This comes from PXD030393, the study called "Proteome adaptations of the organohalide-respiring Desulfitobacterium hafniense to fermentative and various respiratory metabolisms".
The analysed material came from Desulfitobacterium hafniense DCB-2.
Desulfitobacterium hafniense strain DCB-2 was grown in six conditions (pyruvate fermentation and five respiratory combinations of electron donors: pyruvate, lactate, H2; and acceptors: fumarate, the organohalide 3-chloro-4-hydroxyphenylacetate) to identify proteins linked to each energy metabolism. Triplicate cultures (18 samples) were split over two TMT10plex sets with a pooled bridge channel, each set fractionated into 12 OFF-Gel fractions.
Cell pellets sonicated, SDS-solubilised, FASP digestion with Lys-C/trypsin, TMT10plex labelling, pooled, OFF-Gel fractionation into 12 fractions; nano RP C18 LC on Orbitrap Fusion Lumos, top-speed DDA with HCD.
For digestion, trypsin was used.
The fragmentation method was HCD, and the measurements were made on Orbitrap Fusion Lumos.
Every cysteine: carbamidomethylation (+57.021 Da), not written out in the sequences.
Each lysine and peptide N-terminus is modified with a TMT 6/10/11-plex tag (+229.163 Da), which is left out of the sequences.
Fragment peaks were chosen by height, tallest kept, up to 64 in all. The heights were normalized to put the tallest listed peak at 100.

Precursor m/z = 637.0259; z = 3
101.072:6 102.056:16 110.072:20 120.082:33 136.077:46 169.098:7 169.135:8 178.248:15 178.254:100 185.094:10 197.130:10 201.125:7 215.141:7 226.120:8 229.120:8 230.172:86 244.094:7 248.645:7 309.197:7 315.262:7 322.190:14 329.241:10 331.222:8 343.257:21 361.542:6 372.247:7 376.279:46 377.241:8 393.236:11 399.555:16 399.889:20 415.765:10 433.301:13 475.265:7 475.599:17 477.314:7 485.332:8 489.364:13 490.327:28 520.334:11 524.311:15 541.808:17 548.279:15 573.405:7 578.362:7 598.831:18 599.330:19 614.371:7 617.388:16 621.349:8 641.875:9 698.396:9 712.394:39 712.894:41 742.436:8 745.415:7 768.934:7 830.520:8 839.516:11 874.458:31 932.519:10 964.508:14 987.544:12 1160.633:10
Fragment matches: 102.056 imm(E), 136.077 imm(Y), 230.172 intact tag, 309.197 y4 2+, 376.279 y1, 433.301 y2, 520.334 y3, 617.388 y4, 742.436 y6-NH3, 745.415 b4, 874.458 b5, 987.544 b6
Possible sequences:
* WSLEELYAAPSGK (99%)
Modified residues: only the fixed ones | Matched intensity: 29% | From protein: Uncharacterized protein (Dhaf_3279, B8G2E7) | Protein positions: 59-71 | Observed mass: 1908.056 Da